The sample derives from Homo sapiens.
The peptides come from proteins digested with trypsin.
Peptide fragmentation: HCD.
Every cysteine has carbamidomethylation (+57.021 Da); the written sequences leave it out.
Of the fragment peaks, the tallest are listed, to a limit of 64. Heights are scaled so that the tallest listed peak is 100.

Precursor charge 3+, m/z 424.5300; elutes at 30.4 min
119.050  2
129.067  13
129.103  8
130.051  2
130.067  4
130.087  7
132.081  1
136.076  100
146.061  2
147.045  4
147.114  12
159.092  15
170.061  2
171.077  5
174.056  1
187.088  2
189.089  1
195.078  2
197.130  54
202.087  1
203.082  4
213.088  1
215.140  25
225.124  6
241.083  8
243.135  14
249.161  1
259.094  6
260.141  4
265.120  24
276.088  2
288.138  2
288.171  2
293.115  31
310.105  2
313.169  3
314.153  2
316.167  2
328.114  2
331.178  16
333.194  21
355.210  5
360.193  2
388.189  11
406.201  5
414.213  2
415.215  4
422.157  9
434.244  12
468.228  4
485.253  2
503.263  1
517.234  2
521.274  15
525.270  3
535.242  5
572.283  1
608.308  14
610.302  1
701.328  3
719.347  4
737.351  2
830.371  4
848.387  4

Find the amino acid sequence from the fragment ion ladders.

The neutral mass of the precursor (m/z 424.5300, 3+) is 1270.568 Da.

Take water plus a proton (19.018) as the start and read the y series from the C-terminus:
y1 147.114: +128.096 = K
y2 333.194: +186.080 = W
y3 434.244: +101.050 = T
y4 521.274: +87.030 = S
y5 608.308: +87.034 = S
y6 737.351: +129.043 = E
Mass difference, last y ion to MH+: 534.22 = a gap that this step does not resolve

Series: b; read from: N-terminus; start: a proton (1.007):
b2 243.135: +242.128 = a gap consistent with E + L/I, or K + N
b3 406.201: +163.066 = Y
b4 535.242: +129.041 = E

These steps get as far as {242.128}YEESSTWK, leaving the gaps open.

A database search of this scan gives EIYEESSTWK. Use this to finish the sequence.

242.128: EI, 242.127 by calculation
Its calculated mass is 1270.572 Da, and the precursor gives 1270.568.

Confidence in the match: 90%
Marked peaks:
ion	m/z
y1-H2O	129.103
y1-NH3	130.087
imm Y	136.076
y1	147.114
imm W	159.092
internal ST-H2O	171.077
internal ST	189.089
a2	215.140
b2-H2O	225.124
internal EE-H2O	241.083
b2	243.135
internal EE	259.094
internal TW-CO	260.141
internal YE-CO	265.120
internal TW	288.138
internal YE	293.115
y2-NH3	316.167
y2	333.194
b3-H2O	388.189
b3	406.201
internal YEE	422.157
y3	434.244
y4-H2O	503.263
b4-H2O	517.234
y4	521.274
b4	535.242
y5	608.308
y6-H2O	719.347
y6	737.351
y7-H2O	848.387